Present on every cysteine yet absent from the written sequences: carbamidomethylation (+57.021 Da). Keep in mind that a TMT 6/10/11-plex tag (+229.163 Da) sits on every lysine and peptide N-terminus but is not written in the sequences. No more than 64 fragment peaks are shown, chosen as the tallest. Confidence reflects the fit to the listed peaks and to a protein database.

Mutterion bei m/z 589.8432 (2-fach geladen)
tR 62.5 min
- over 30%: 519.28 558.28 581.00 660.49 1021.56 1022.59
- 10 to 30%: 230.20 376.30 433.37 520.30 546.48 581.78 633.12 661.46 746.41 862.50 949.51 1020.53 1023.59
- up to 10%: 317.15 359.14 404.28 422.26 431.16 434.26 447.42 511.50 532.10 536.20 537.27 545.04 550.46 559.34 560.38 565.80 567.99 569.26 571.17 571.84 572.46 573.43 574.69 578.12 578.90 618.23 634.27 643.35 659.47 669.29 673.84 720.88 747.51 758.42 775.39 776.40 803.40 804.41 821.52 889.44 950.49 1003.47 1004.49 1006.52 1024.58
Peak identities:
317.15  b(1)
376.30  y(1) or a(2)
404.28  b(2)
433.37  y(2)
434.26  y(2) isotope
519.28  b(3)
520.30  b(3) isotope
546.48  y(3)
581.00  p-H2O++
633.12  b(4)
634.27  b(4) isotope
643.35  y(4)-NH3
660.49  y(4)
661.46  y(4) isotope
746.41  b(5)
747.51  b(5) isotope
758.42  y(5)-NH3
803.40  b(6)
804.41  b(6) isotope
862.50  y(6)
Peptide: SSDNLGK
How sure: 0.99
Elemental formula: C44[13C]8H89N11[15N]2O17; Calculated mass: 1177.6708 Da; Precursor mass error: +0.8 ppm; Cleavages seen: 6 of 6; From protein: Adhesion G-protein coupled receptor G6 (ADGRG6, Q86SQ4); Position in protein: 1153-1159; Precursor neutral mass: 1177.672 Da; Residues whose order the peaks leave open: none

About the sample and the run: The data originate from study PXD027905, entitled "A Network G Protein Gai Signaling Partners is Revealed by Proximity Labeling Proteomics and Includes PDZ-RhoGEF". The sample comes from Homo sapiens. The study used BioID2 proximity labeling in intact cells to find proteins that selectively interact with the GTP-bound (active) form of Gαi1. Biotinylated proteins from cells expressing BioID2-tagged Gαi1 constructs, including a constitutively active mutant, were compared by TMT 10-plex quantitative proteomics. All conditions are multiplexed in one pooled, fractionated sample. Digested with trypsin. Acquisition details: instrument Orbitrap Fusion, fragmentation CID. MS2 resolution: low (0.5 m/z tolerance).